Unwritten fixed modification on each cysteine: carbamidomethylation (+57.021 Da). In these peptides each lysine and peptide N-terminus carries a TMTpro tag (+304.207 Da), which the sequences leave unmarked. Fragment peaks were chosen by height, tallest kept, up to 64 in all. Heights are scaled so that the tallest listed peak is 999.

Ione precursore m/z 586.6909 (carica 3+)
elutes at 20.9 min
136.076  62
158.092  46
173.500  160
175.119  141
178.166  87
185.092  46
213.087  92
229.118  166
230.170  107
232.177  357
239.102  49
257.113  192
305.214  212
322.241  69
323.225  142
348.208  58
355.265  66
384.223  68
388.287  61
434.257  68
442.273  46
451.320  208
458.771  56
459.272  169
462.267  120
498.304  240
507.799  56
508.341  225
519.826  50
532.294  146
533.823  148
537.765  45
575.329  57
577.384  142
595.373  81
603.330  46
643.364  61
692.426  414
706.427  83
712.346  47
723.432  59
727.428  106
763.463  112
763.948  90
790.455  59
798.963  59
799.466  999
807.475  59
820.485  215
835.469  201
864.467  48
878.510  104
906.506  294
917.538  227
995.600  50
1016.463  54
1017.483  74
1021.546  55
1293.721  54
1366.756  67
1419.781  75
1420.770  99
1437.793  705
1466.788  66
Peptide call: KEEAPSGK, probability 0.99
Elemental formula: C59[13C]21H135N13[15N]6O23; Precursor mass error: +0.2 ppm; Share of listed intensity explained: 20%; Bond coverage: 6 of 7; Order taken from the database: none
Annotated peaks: 305.214 tag ion | 451.320 y1 | 498.304 b3(2+) | 508.341 y2 | 533.823 b4(2+) | 595.373 y3 | 692.426 y4 | 763.463 y5 | 995.600 b3 | 1021.546 y7

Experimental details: The sample derives from Rattus norvegicus. Conditions of this sample: material: whole brain. Enzyme used for proteolysis: trypsin. The instrument was Orbitrap Fusion, and the fragmentation method was HCD.